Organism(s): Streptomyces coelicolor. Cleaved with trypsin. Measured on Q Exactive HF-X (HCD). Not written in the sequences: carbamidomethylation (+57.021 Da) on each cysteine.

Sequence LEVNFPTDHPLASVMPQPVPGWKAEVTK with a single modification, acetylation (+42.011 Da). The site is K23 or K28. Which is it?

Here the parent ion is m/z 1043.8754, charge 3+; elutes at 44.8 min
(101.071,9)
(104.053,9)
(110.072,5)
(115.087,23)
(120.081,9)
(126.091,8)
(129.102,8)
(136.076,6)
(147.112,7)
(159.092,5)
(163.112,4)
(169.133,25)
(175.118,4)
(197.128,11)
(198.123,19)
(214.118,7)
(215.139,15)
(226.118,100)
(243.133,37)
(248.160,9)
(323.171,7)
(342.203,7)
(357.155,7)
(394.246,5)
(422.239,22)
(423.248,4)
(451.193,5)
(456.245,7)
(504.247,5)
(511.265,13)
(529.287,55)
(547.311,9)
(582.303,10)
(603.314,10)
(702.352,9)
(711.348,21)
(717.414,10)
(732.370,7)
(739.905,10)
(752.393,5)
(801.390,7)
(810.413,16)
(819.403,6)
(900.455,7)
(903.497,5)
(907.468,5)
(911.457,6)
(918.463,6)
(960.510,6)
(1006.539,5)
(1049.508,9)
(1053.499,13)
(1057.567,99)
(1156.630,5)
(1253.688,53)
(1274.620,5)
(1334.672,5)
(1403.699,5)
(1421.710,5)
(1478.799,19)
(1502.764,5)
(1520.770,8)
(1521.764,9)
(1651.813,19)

LEVNFPTDHPLASVMPQPVPGWK[Acetyl]AEVTK, with K23 as the site. y(1) at 147.112, y(2) at 248.160 and y(5) at 547.311 will fit K23 but will not fit K28.

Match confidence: almost certain
Annotated peaks: Imm-Q = 101.071 | Imm-M = 104.053 | Imm-H = 110.072 | Imm-F = 120.081 | Imm-K(ac)-NH3 = 126.091 | y(1)-H2O = 129.102 | y(1) = 147.112 | Imm-W = 159.092 | int. PV-CO = 169.133 | int. PV = 197.128 | int. PQ-CO = 198.123 | int. VN = 214.118 | a(2) = 215.139 | int. PQ = 226.118 | b(2) = 243.133 | y(2) = 248.160 | int. PQP = 323.171 | b(3) = 342.203 | int. PQPV = 422.239 | int. PTDH = 451.193 | b(4) = 456.245 | int. PGWK[Acetyl] = 511.265 | y(9)++ = 529.287 | y(5) = 547.311 | int. PGWK[Acetyl]A = 582.303 | b(5) = 603.314 | b(13)-H2O++ = 702.352 | b(13)++ = 711.348 | y(6) = 717.414 | y(13)++ = 739.905 | y(7) = 903.497 | y(8) = 960.510 | b(9) = 1053.499 | y(9) = 1057.567 | y(10) = 1156.630 | y(11) = 1253.688 | b(12) = 1334.672 | b(13)-H2O = 1403.699 | b(13) = 1421.710 | y(13) = 1478.799 | b(14)-H2O = 1502.764 | b(14) = 1520.770 | b(14) isotope = 1521.764 | b(15) = 1651.813